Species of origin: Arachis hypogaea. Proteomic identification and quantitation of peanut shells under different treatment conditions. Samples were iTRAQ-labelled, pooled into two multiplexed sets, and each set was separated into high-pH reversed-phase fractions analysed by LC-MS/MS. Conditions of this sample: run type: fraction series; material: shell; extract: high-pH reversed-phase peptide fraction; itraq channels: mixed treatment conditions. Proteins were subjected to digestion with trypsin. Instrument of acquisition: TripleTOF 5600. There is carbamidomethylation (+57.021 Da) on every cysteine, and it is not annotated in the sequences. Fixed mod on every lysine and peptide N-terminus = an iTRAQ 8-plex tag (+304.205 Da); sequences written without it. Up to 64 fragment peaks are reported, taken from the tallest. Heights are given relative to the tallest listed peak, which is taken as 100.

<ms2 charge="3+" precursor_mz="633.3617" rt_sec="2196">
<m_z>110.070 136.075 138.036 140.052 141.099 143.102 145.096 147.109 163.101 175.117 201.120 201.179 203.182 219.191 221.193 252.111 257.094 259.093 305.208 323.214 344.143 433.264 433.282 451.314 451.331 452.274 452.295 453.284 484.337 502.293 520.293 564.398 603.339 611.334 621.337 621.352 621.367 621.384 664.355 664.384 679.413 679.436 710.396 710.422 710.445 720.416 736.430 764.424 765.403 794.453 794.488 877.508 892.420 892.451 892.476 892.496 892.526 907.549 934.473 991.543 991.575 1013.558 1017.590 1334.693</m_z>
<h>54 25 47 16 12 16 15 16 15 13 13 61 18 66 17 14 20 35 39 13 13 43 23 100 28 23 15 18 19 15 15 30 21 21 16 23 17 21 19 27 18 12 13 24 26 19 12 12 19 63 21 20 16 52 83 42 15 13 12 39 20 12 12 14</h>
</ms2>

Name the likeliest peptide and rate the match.
QSTVGDVLDDLK (confidence 0.99)

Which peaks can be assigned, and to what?
433.264 is b1, 451.314 is y1, 502.293 is b2-H2O, 564.398 is y2, 603.339 is b3-H2O, 621.352 is b3, 679.436 is y3, 720.416 is b4, 794.453 is y4, 892.476 is b6, 907.549 is y5, 991.543 is b7, 1334.693 is b10

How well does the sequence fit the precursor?
A theoretical m/z of 633.3612 puts the error at +0.8 ppm.

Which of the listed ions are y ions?
y1, y2, y3, y4 and y5.

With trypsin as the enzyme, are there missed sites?
Zero.